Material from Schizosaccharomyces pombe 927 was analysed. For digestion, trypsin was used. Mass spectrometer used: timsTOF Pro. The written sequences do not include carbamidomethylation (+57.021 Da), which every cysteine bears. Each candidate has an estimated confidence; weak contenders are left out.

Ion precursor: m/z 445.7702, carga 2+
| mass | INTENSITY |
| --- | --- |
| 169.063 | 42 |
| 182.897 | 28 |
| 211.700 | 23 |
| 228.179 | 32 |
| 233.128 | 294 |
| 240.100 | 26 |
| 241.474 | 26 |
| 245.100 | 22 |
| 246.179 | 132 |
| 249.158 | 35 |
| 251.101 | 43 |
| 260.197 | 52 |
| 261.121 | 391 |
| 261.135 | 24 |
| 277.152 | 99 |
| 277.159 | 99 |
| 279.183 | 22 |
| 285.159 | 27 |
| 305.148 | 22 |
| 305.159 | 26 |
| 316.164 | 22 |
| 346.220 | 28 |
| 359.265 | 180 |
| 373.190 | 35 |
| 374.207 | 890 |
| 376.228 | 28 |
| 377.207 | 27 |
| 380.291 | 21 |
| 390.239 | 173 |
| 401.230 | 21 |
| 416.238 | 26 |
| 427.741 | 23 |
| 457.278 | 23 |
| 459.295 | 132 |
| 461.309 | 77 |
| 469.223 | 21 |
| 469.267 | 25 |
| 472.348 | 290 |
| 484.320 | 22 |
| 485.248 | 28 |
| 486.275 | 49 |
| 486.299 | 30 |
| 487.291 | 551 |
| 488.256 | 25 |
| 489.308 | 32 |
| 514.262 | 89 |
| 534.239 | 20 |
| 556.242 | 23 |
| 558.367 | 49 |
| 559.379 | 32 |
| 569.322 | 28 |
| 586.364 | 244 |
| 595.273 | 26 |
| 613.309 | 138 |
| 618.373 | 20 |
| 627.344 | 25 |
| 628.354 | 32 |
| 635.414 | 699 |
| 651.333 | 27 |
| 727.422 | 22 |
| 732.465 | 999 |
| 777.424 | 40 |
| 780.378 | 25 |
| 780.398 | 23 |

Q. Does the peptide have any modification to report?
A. The answer is no.

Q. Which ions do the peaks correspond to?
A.
246.179 → y2
359.265 → y3
374.207 → internal PYI
390.239 → internal YIL
472.348 → y4
487.291 → internal PYIL
489.308 → internal YILV
514.262 → b5-H2O
586.364 → internal PYILV
627.344 → b6-H2O
635.414 → y5
732.465 → y6

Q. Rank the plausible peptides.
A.
1. GTPYILVK: very strong, 99%

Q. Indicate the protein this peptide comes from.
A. UPF0591 membrane protein C15E1.02c (SPAC15E1.02c, Q9UTI9), residues 118 to 125.